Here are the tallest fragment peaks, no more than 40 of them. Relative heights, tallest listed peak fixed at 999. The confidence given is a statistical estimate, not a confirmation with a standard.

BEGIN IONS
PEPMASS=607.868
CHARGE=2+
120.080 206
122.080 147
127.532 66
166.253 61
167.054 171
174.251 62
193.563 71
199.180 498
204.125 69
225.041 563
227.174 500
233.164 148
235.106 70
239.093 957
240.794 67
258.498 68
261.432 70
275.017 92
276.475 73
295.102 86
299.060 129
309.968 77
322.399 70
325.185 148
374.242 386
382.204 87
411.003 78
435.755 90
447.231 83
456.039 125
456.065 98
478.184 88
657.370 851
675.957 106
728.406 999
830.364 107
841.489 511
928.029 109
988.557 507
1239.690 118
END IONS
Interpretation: LLFIAPLNWK (prob. 99%)
PTMs: none
Calculated monoisotopic mass: 1213.7223 Da
Share of listed intensity explained: 53%
Bond coverage: 5 of 9
Order taken from the database: P6-L7, N8-K10
Explained peaks: imm. F = 120.080 | a2 = 199.180 | b2 = 227.174 | int. PLN = 325.185 | b3 = 374.242 | y3 = 447.231 | y5 = 657.370 | y6 = 728.406 | y7 = 841.489 | y8 = 988.557

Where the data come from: Species sampled: Arabidopsis thaliana. Recorded for this sample: strain: Col-0; extract: anti-YFP co-immunoprecipitate. The peptides come from proteins digested with trypsin. Acquired on Q Exactive. These are deconvoluted peaks, so an ion of higher charge, the precursor included, can appear at its 1+ m/z.